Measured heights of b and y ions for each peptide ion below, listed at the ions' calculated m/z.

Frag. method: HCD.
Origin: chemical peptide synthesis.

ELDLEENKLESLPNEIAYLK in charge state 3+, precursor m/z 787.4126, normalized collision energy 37
m=947.5197;h=100 [y8]
m=494.2973;h=53 [y4]
m=358.1609;h=40 [b3]
m=423.2602;h=34 [y3]
m=243.1339;h=32 [b2]
m=260.1969;h=30 [y2]
m=147.1128;h=28 [y1]
m=474.2635;h=26 [y8^2]
m=850.4669;h=25 [y7]
m=607.3813;h=21 [y5]
m=736.4240;h=16 [y6]
m=1147.6357;h=13 [y10]
m=1276.6783;h=11 [y11]
m=971.4680;h=8 [b8]
m=729.3301;h=7 [b6]
m=600.2875;h=7 [b5]
m=1060.6038;h=7 [y9]
m=1389.7625;h=7 [y12]
m=1084.5521;h=6 [b9]
m=471.2449;h=5 [b4]
m=1300.6267;h=3 [b11]
m=707.3590;h=3 [b12^2]
m=1213.5947;h=3 [b10]
m=945.4964;h=2 [y16^2]
m=880.9751;h=1 [y15^2]

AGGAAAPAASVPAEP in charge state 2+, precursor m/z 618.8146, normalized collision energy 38
m=116.0706;h=100 [y1]
m=328.1616;h=30 [b5]
m=399.1987;h=27 [b6]
m=413.2031;h=17 [y4]
m=567.2885;h=17 [b8]
m=257.1244;h=17 [b4]
m=496.2514;h=14 [b7]
m=186.0873;h=12 [b3]
m=129.0659;h=6 [b2]
m=638.3256;h=5 [b9]
m=316.1503;h=4 [y3]
m=725.3577;h=3 [b10]

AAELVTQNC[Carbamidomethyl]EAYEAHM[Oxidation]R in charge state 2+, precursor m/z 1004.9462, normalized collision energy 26
m=385.2082;h=100 [b4]
m=1525.6158;h=83 [y12]
m=763.3116;h=75 [y12^2]
m=1296.5095;h=68 [y10]
m=484.2766;h=66 [b5]
m=530.2504;h=52 [y4]
m=272.1241;h=52 [b3]
m=869.3878;h=46 [y14^2]
m=459.2133;h=45 [y3]
m=659.2930;h=43 [y5]
m=812.8458;h=40 [y13^2]
m=822.3563;h=36 [y6]
m=1424.5681;h=34 [y11]
m=893.3934;h=34 [y7]
m=585.3243;h=29 [b6]
m=1182.4667;h=29 [y9]
m=322.1544;h=28 [y2]
m=987.4564;h=27 [b9]
m=933.9091;h=25 [y15^2]
m=1022.4360;h=19 [y8]
m=175.1190;h=18 [y1]
m=143.0815;h=15 [b2]
m=713.3828;h=15 [b7]
m=1624.6842;h=12 [y13]
m=1187.5361;h=11 [b11]
m=827.4258;h=10 [b8]
m=1479.6421;h=10 [b13]
m=1116.4990;h=5 [b10]
m=1550.6792;h=5 [b14]
m=712.7877;h=5 [y11^2]
m=1350.5995;h=5 [b12]
m=969.4277;h=4 [y16^2]
m=648.7584;h=3 [y10^2]

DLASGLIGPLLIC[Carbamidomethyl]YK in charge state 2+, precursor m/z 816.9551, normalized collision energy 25
m=963.5332;h=100 [y8]
m=1076.6173;h=44 [y9]
m=557.2930;h=39 [b6]
m=906.5117;h=34 [y7]
m=670.3770;h=21 [b7]
m=470.2068;h=14 [y3]
m=1246.7228;h=10 [y11]
m=229.1183;h=10 [b2]
m=300.1554;h=9 [b3]
m=583.2908;h=9 [y4]
m=727.3985;h=9 [b8]
m=444.2089;h=8 [b5]
m=1333.7548;h=8 [y12]
m=1189.7013;h=5 [y10]
m=387.1874;h=5 [b4]
m=696.3749;h=3 [y5]
m=1050.6194;h=3 [b11]
m=702.8996;h=3 [y13^2]
m=310.1761;h=2 [y2]
m=1163.7035;h=2 [b12]
m=937.5353;h=2 [b10]
m=667.3810;h=2 [y12^2]
m=1404.7920;h=2 [y13]
m=147.1128;h=2 [y1]
m=538.8123;h=1 [y9^2]
m=1323.7341;h=1 [b13]
m=623.8651;h=1 [y11^2]
m=453.7595;h=1 [y7^2]
m=809.4590;h=1 [y6]

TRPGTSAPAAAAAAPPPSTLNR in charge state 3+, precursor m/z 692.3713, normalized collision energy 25
m=881.4839;h=100 [y8]
m=441.2456;h=65 [y8^2]
m=526.7778;h=59 [b12^2]
m=562.2964;h=48 [b13^2]
m=491.2592;h=35 [b11^2]
m=1194.6226;h=25 [b14]
m=597.8149;h=20 [b14^2]
m=455.7407;h=12 [b10^2]
m=784.4312;h=11 [y7]
m=952.5211;h=9 [y9]
m=1023.5582;h=7 [y10]
m=392.7192;h=7 [y7^2]
m=1123.5854;h=5 [b13]
m=687.3784;h=5 [y6]
m=476.7642;h=4 [y9^2]
m=910.4741;h=3 [b10]
m=1052.5483;h=3 [b12]
m=981.5112;h=3 [b11]
m=646.3413;h=2 [b15^2]
m=671.3471;h=2 [b7]
m=1094.5953;h=2 [y11]
m=420.2221;h=2 [b9^2]
m=839.4370;h=2 [b9]
m=344.1928;h=2 [y6^2]
m=512.2827;h=1 [y10^2]
m=258.1561;h=1 [b2]
m=175.1190;h=1 [y1]

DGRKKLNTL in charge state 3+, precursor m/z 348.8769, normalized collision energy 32
m=132.1019;h=100 [y1]
m=457.2518;h=44 [b4]
m=457.2643;h=44 [b8^2]
m=585.3467;h=33 [b5]
m=406.7405;h=32 [b7^2]
m=349.7190;h=28 [b6^2]
m=233.1496;h=24 [y2]
m=293.1770;h=22 [b5^2]
m=329.1568;h=20 [b3]
m=698.4308;h=19 [b6]
m=465.2982;h=10 [y8^2]
m=812.4737;h=6 [b7]
m=173.0557;h=5 [b2]

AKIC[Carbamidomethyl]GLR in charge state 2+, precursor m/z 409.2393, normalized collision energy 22
m=618.3392;h=100 [y5]
m=505.2551;h=45 [y4]
m=200.1394;h=38 [b2]
m=373.7207;h=27 [y6^2]
m=313.2234;h=11 [b3]
m=345.2245;h=8 [y3]
m=175.1190;h=6 [y1]
m=309.6732;h=4 [y5^2]
m=473.2541;h=2 [b4]
m=643.3596;h=2 [b6]
m=746.4341;h=1 [y6]
m=288.2030;h=1 [y2]

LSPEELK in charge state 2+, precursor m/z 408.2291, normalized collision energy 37
m=147.1128;h=100 [y1]
m=201.1234;h=59 [b2]
m=308.1711;h=37 [y5^2]
m=260.1969;h=35 [y2]
m=518.2820;h=35 [y4]
m=615.3348;h=31 [y5]
m=389.2395;h=11 [y3]

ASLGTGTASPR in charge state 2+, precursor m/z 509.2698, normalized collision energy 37
m=746.3679;h=100 [b9]
m=746.3792;h=100 [y8]
m=588.2988;h=50 [b7]
m=588.3100;h=50 [y6]
m=689.3577;h=30 [y7]
m=159.0764;h=16 [b2]
m=430.2352;h=15 [y9^2]
m=430.2408;h=15 [y4]
m=531.2885;h=15 [y5]
m=859.4632;h=13 [y9]
m=359.2037;h=11 [y3]
m=272.1717;h=9 [y2]
m=175.1190;h=5 [y1]
m=329.1819;h=2 [b4]
m=946.4952;h=2 [y10]
m=266.1479;h=2 [y5^2]
m=487.2511;h=1 [b6]
m=345.1825;h=1 [y7^2]

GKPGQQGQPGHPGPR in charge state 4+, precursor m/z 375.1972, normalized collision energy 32
m=426.2459;h=100 [y4]
m=359.1932;h=42 [y7^2]
m=717.3791;h=35 [y7]
m=186.1237;h=24 [b2]
m=282.1561;h=13 [y5^2]
m=620.3263;h=13 [y6]
m=329.1932;h=9 [y3]
m=213.6266;h=7 [y4^2]
m=563.3049;h=7 [y5]
m=310.6668;h=5 [y6^2]
m=175.1190;h=4 [y1]
m=902.4591;h=3 [y9]
m=272.1717;h=3 [y2]
m=438.2217;h=2 [y13^3]

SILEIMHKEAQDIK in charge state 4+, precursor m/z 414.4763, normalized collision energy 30
m=260.1969;h=100 [y2]
m=671.3452;h=66 [y11^2]
m=606.8239;h=59 [y10^2]
m=147.1128;h=57 [y1]
m=484.7616;h=52 [y8^2]
m=550.2819;h=38 [y9^2]
m=201.1234;h=37 [b2]
m=831.4570;h=35 [y7]
m=703.3621;h=27 [y6]
m=968.5160;h=21 [y8]
m=574.3195;h=14 [y5]
m=727.8872;h=12 [y12^2]
m=503.2824;h=7 [y4]
m=1099.5564;h=6 [y9]
m=416.2322;h=6 [y7^2]
m=485.5939;h=4 [y12^3]
m=375.2238;h=2 [y3]
m=318.1810;h=2 [b8^3]

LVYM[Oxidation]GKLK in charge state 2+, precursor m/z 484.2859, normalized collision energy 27
m=755.4120;h=100 [y6]
m=378.2097;h=42 [y6^2]
m=213.1598;h=35 [b2]
m=427.7439;h=16 [y7^2]
m=854.4804;h=13 [y7]
m=592.3487;h=13 [y5]
m=445.3133;h=9 [y4]
m=147.1128;h=7 [y1]
m=821.4590;h=5 [b7]
m=376.2231;h=3 [b3]
m=260.1969;h=3 [y2]
m=708.3749;h=3 [b6]
m=523.2585;h=2 [b4]
m=388.2918;h=1 [y3]

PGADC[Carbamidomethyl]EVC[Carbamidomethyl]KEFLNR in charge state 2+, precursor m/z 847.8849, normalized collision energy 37
m=966.4825;h=100 [y7]
m=1065.5510;h=65 [y8]
m=341.1456;h=64 [b4]
m=549.3143;h=48 [y4]
m=678.3569;h=44 [y5]
m=155.0815;h=41 [b2]
m=806.4519;h=36 [y6]
m=226.1186;h=34 [b3]
m=1194.5936;h=31 [y9]
m=1354.6243;h=29 [y10]
m=175.1190;h=27 [y1]
m=630.2188;h=24 [b6]
m=799.3585;h=18 [y13^2]
m=402.2459;h=17 [y3]
m=677.8157;h=17 [y10^2]
m=289.1619;h=14 [y2]
m=501.1762;h=11 [b5]
m=735.3292;h=11 [y11^2]
m=729.2872;h=10 [b7]
m=1469.6511;h=9 [y11]
m=770.8478;h=8 [y12^2]
m=1597.7097;h=7 [y13]
m=483.7449;h=5 [y7^2]
m=1017.4128;h=4 [b9]
m=533.2791;h=4 [y8^2]
m=1146.4554;h=3 [b10]
m=889.3179;h=3 [b8]
m=1540.6882;h=2 [y12]
m=597.8004;h=2 [y9^2]
m=1293.5238;h=1 [b11]
m=1406.6079;h=1 [b12]
m=573.7313;h=1 [b10^2]